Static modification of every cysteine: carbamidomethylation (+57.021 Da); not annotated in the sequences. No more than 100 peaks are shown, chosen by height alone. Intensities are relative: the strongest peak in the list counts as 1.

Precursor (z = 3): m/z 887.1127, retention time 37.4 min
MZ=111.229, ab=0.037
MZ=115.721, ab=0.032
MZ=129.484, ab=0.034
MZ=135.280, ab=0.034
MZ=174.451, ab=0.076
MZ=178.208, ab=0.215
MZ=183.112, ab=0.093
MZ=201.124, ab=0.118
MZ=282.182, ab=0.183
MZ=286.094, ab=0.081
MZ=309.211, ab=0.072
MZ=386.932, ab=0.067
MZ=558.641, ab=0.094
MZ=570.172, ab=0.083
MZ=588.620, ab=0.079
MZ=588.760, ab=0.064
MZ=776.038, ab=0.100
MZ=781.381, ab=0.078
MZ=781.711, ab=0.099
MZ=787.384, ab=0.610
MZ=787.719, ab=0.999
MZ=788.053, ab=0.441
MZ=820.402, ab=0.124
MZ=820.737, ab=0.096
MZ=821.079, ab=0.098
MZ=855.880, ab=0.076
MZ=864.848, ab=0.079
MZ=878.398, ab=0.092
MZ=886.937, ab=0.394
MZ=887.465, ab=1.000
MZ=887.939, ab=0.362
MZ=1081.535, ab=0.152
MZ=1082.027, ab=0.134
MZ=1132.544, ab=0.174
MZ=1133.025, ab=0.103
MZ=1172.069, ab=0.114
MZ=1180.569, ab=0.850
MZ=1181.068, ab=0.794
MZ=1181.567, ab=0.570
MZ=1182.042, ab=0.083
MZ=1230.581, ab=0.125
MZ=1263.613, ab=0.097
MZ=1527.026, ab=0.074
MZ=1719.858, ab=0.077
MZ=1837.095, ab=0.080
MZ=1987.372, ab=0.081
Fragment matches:
mz,ion
1263.613,y11
1081.535,y20^2+
1180.569,y22^2+
787.384,y22^3+
820.402,y23^3+
201.124,b2
1172.069,y22-NH3^2+
183.112,b2-H2O
282.182,b3-H2O
787.719,y22^3+ M+1
788.053,y22^3+ M+2
820.737,y23^3+ M+1
1082.027,y20^2+ M+1
1181.068,y22^2+ M+1
1181.567,y22^2+ M+2
Call: VTVPTSGNTIESPLHENISNSTSFK [60%]
Measured neutral mass: 2658.316 Da

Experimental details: Sample conditions: run type: standard. Spectra were acquired by HCD fragmentation. Material: synthetic peptides.